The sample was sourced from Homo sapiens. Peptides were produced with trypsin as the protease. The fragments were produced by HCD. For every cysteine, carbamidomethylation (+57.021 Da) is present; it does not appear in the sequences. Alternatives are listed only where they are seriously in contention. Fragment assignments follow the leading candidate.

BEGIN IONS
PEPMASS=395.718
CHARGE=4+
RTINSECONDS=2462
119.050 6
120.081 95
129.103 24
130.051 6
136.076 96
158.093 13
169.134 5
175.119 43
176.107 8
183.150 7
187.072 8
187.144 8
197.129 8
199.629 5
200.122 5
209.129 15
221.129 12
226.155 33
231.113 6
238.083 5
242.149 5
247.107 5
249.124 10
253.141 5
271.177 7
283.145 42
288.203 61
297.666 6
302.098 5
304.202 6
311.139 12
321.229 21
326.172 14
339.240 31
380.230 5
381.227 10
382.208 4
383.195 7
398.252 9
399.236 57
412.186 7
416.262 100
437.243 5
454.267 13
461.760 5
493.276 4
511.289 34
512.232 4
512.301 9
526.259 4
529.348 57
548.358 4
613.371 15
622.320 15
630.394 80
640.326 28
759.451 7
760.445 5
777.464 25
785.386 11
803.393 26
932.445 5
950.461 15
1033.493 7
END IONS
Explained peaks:
mz,ion
175.119,y1
288.203,y2
416.262,y3
529.348,y4
630.394,y5
777.464,y6
226.155,b2
339.240,b3
454.267,b4
511.289,b5
640.326,b6
803.393,b7
950.461,b8
526.259,b9 2+
158.093,y1-NH3
271.177,y2-NH3
398.252,y3-H2O
399.236,y3-NH3
200.122,y3-NH3 2+
613.371,y5-NH3
759.451,y6-H2O
380.230,y6-H2O 2+
461.760,y7-H2O 2+
209.129,b2-NH3
321.229,b3-H2O
437.243,b4-NH3
493.276,b5-H2O
622.320,b6-H2O
785.386,b7-H2O
932.445,b8-H2O
1033.493,b9-H2O
187.072,int(GE)
221.129,int(FT-CO)
231.113,int(FT-H2O)
242.149,int(LQ)
249.124,int(FT)
283.145,int(YF-CO)
302.098,int(DGE)
311.139,int(YF)
326.172,int(PLD)
383.195,int(PLDG)
412.186,int(YFT)
512.232,int(PLDGE)
120.081,immonium F
136.076,immonium Y
Ranked matches:
* KPLDGEYFTLQIR (high)
PTMs: none | Molecular formula: C73H114N18O21 | Protein: Cellular tumor antigen p53 (TP53, P04637) | Residues: 321-333 | Organism: Homo sapiens | Measured neutral mass: 1578.843 Da | Residues whose order the peaks leave open: K1-P2